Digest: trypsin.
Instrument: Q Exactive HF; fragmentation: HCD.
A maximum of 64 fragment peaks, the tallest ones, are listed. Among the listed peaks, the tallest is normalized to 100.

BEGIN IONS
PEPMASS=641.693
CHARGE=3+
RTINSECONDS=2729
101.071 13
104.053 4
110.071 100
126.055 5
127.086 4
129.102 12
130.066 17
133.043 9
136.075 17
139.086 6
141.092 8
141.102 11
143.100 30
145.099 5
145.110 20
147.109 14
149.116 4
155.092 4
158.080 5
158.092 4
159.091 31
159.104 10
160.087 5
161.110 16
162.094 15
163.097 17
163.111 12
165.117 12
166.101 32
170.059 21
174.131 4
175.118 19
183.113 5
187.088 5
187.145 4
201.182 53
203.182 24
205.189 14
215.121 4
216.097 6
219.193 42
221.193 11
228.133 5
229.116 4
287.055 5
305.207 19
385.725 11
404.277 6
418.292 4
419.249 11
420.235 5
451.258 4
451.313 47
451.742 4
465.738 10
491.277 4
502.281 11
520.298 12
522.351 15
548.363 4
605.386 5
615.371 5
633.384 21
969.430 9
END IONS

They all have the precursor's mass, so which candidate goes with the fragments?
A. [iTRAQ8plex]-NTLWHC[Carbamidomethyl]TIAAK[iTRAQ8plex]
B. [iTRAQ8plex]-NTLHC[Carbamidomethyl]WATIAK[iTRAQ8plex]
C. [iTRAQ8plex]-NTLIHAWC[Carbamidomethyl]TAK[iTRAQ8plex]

The peptide is [iTRAQ8plex]-NTLHC[Carbamidomethyl]WATIAK[iTRAQ8plex] (B).

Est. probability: 99%
Peak annotations: imm. H at 110.071 | imm. C(cam) at 133.043 | imm. W at 159.091 | b4²⁺ at 385.725 | b1 at 419.249 | y1 at 451.313 | b5²⁺ at 465.738 | b2-H2O at 502.281 | b2 at 520.298 | y2 at 522.351 | a3 at 605.386 | b3-H2O at 615.371 | b3 at 633.384